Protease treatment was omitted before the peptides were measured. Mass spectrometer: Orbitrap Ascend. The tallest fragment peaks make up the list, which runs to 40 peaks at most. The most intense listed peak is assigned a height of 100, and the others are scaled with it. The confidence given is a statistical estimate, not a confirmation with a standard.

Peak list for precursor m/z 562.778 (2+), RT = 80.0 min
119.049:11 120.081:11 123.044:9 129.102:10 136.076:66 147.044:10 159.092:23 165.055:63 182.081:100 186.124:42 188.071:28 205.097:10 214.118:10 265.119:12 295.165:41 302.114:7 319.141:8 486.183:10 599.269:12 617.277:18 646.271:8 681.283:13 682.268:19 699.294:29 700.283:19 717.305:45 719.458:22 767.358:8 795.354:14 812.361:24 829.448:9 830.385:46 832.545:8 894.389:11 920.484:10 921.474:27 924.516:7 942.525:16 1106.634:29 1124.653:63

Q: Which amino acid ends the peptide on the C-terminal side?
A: Tyrosine (Y).

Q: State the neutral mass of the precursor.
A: 1123.541 Da, where the mass equals 2 times (m/z − 1.00728).

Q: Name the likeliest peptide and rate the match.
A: NVDTESALLY
How sure: confident, 99%

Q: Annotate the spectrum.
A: 136.076 is imm Y; 182.081 is y(1)+; 186.124 is a(2)+; 214.118 is b(2)+; 295.165 is y(2)+; 646.271 is b(6)+; 699.294 is b(7)-H2O+; 700.283 is b(7)-NH3+; 717.305 is b(7)+; 830.385 is b(8)+

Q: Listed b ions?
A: b2, b6, b7 and b8.